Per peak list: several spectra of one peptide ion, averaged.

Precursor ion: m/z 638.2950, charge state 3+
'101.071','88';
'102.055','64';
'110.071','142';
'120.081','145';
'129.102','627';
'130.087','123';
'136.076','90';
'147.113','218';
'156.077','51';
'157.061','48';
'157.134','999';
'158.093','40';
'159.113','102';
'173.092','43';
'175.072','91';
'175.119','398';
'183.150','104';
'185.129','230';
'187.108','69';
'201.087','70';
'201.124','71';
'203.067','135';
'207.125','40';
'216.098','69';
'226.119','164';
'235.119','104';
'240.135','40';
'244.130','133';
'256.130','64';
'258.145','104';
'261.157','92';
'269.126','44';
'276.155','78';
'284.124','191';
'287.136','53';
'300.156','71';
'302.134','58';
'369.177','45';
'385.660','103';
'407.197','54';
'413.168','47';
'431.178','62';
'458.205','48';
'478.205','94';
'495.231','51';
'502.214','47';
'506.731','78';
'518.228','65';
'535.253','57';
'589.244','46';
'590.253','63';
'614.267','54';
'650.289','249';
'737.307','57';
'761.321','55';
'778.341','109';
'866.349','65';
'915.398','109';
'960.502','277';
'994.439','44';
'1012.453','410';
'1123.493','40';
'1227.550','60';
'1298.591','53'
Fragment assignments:
ion	m/z
y1	147.11
y2	276.16
y3	407.20
y4	535.25
y5	650.29
y6	778.34
y7	915.40
y7++	458.21
y8	1012.45
y8++	506.73
y10	1227.55
y11	1298.59
b2	185.13
b3	300.16
y1-H2O	129.10
y1-NH3	130.09
y2-H2O	258.15
y4-NH3	518.23
y6-NH3	761.32
y8-H2O	994.44
y9-NH3	1123.49
b4-H2O	369.18
a2	157.13
internal SV-CO	159.11
internal EA-CO	173.09
internal N[Deamidated]S-CO	175.07
internal SV	187.11
internal EA	201.09
internal N[Deamidated]S	203.07
internal PH-CO	207.13
internal SQ	216.10
internal QP	226.12
internal PH	235.12
internal ASQ-H2O	269.13
internal N[Deamidated]SV-H2O	284.12
internal ASQ	287.14
internal N[Deamidated]SV	302.13
internal N[Deamidated]SVE	431.18
internal PHQD	478.21
internal PHQDQM	737.31
Imm-Q	101.07
Imm-E	102.06
Imm-H	110.07
First choice: ALN[Deamidated]SVEASQPHQDQMEK
Probability correct: 0.99
Modifications: deamidation on N3; Elemental formula: C78H125N23O31S; Calculated monoisotopic mass: 1911.8633 Da; Explained intensity: 74%; Organism: Escherichia coli

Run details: The specimen is from Escherichia coli. Fragmentation was done with HCD.